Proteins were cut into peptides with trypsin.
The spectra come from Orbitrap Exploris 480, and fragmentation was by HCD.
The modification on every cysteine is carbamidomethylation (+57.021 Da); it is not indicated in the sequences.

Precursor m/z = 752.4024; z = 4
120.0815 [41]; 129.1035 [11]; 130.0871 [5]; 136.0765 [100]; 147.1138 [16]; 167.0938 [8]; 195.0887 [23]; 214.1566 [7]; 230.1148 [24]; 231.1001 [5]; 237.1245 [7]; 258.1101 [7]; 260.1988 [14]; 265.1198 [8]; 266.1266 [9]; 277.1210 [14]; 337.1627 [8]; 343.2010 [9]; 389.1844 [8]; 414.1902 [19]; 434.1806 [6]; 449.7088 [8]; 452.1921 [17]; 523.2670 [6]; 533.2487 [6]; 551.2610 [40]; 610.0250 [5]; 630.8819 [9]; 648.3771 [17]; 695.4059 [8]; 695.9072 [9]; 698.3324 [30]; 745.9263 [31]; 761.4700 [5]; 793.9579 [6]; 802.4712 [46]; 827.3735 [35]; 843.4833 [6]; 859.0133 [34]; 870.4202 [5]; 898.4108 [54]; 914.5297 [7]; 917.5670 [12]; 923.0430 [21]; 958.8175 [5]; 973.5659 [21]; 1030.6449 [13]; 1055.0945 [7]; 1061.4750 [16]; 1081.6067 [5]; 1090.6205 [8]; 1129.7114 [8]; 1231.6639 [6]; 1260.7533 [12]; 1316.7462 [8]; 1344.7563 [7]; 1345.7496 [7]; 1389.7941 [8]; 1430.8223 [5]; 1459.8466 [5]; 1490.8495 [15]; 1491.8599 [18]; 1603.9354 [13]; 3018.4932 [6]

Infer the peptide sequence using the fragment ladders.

Since the precursor at m/z 752.4024 has charge 4+, its neutral mass is 3005.580 Da.

y-ion ladder, read starting at the C-terminus, from H2O plus a proton (19.018):
y1 147.1138: +128.0960 = K
y2 260.1988: +113.0850 = L/I
y? 648.3771: +388.1783 = an open gap
y? 917.5670: +269.1899 = a gap (could be L/I + R, in either order)
y? 1030.6449: +113.0779 = L/I
y? 1129.7114: +99.0665 = V
y? 1260.7533: +131.0419 = M
y? 1389.7941: +129.0408 = E
y? 1490.8495: +101.0554 = T
y? 1603.9354: +113.0859 = L/I
Delta (MH+ - last y): 1402.65 = an open gap

Stepping through the b ions from the N-terminus, beginning from a proton (1.007):
b2 195.0887: +194.0814 = a gap (could be G + H, in either order)
b3 266.1266: +71.0379 = A
b4 337.1627: +71.0361 = A
b5 452.1921: +115.0294 = D
b6 551.2610: +99.0689 = V
b7 698.3324: +147.0714 = F
b8 827.3735: +129.0411 = E
b9 898.4108: +71.0373 = A
b10 1061.4750: +163.0642 = Y

Given the precursor mass, the b ion at 1061.4750 and the y ion at 1603.9354 break bonds that are 342.18 apart: a gap (could be R + W, in either order)

Result: (194.0814 Da)AADVFEAY(342.18 Da)LTEMVL(269.1899 Da)(388.1783 Da)LK, incomplete where a mass is shown. Any L could be I.

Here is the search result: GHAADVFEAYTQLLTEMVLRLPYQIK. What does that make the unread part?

GH accounts for the 194.0814 gap (calc. 194.080).
TQL accounts for the 342.18 gap (calc. 342.190).
RL accounts for the 269.1899 gap (calc. 269.185).
PYQ accounts for the 388.1783 gap (calc. 388.175).
Whole peptide: calculated 3005.568 Da, measured 3005.580.

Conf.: 99%
Ion assignments: {"147.11": "y1", "260.20": "y2", "648.38": "y5", "917.57": "y7", "1030.64": "y8", "1129.71": "y9", "1260.75": "y10", "630.88": "y10^2", "1389.79": "y11", "695.41": "y11^2", "1490.85": "y12", "745.93": "y12^2", "1603.94": "y13", "802.47": "y13^2", "859.01": "y14^2", "923.04": "y15^2", "973.57": "y16^2", "1055.09": "y17^2", "1090.62": "y18^2", "195.09": "b2", "266.13": "b3", "337.16": "b4", "452.19": "b5", "551.26": "b6", "698.33": "b7", "827.37": "b8", "414.19": "b8^2", "898.41": "b9", "449.71": "b9^2", "1061.48": "b10", "129.10": "y1-H2O", "130.09": "y1-NH3", "793.96": "y13-NH3^2", "914.53": "y15-NH3^2", "1081.61": "y18-H2O^2", "434.18": "b5-H2O", "533.25": "b6-H2O", "167.09": "a2", "523.27": "a6", "870.42": "a9", "230.11": "int(TQ)", "231.10": "int(TE)", "237.12": "int(YT-CO)", "258.11": "int(AAD)", "265.12": "int(YT)", "277.12": "int(FE)", "343.20": "int(TQL)", "389.18": "int(PYQ)", "120.08": "Imm-F", "136.08": "Imm-Y", "695.91": "y11^2 iso1", "1491.86": "y12 iso1"}